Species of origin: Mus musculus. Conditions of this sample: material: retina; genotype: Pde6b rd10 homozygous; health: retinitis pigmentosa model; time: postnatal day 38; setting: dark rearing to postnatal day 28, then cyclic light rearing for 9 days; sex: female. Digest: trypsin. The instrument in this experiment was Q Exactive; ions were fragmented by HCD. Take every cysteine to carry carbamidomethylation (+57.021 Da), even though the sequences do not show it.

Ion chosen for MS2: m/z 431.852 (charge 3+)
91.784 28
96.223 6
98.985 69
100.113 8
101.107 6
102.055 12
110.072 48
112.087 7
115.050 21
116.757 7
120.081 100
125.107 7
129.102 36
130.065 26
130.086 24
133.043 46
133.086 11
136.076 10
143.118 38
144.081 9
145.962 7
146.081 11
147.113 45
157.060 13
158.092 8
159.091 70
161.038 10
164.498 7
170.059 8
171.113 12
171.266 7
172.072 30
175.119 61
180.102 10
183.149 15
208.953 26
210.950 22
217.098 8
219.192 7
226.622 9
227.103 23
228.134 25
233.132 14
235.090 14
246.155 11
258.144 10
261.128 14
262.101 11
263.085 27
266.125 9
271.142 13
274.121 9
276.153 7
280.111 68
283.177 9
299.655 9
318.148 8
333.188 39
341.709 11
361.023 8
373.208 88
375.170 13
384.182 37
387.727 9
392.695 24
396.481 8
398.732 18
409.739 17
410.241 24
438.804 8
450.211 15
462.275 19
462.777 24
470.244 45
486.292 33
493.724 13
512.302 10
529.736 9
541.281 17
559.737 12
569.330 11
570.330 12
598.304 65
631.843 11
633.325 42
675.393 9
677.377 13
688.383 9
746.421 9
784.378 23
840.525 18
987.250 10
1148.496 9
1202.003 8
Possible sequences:
* CFSDWGAHSAR - firm
Modifications: only the fixed ones | Formula: C55H76N18O17S | Explained intensity: 38% | Bond coverage: 9 of 10 | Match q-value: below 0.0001 | Source protein: Gamma-crystallin N (Crygn, Q8VHL5) | Location: 162-172 | Taxon: Mus musculus | Neutral mass: 1292.534 Da | Residues whose order the peaks leave open: C1-F2
Peak identities:
mz,ion
110.072,imm(H)
112.087,imm(R-NH3)
120.081,imm(F)
133.043,a1
158.092,y1-NH3
159.091,imm(W)
175.119,y1
226.622,y4-H2O²⁺
246.155,y2
266.125,GAH internal
271.142,y5²⁺
280.111,a2
299.655,y6²⁺
333.188,y3
384.182,y7-NH3²⁺
392.695,y7²⁺
450.211,y8²⁺
470.244,y4
493.724,y9²⁺
541.281,y5
598.304,y6
784.378,y7